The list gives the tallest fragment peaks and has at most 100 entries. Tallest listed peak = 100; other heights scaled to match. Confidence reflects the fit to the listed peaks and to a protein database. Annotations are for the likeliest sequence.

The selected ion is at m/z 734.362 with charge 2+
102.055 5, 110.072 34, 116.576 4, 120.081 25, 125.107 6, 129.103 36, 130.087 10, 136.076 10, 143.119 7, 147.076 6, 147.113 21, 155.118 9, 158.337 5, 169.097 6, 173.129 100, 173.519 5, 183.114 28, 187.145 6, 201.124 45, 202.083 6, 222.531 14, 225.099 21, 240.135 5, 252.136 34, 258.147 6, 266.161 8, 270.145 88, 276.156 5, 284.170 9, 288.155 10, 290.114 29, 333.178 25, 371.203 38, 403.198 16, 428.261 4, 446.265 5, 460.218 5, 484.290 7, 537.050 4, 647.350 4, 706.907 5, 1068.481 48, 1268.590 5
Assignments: imm. H 110.072, y1-H2O 129.103, y1-NH3 130.087, imm. Y 136.076, y1 147.113, a2 173.129, b2-H2O 183.114, b2 201.124, internal-SH 225.099, y2-H2O 266.161, b3-H2O 270.145, y2 284.170, b3 288.155, y3 371.203, y4 484.290, y5 647.350
Plausible peptides:
1. ISSISDMSYLSHK - 0.99
Molecular formula: C63H102N16O22S; Backbone bonds with an ion: 7 of 12; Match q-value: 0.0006; Source protein: Biotin carboxylase (SMACR_09567, A0A8S8ZG96); Protein's organism: Sordaria macrospora; Order taken from the database: I1-S2, I4-S8

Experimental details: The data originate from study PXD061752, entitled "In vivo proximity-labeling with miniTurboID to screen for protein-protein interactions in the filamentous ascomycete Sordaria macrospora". Organism of origin: Sordaria macrospora. Experimental condition: material: mycelium, biotin affinity-enriched proteins; medium: Biomalt maize medium. The peptides result from digestion with trypsin. Note that the instrument was Q Exactive HF. Multiply charged fragments may be listed at their singly charged m/z, since the data were charge-deconvoluted.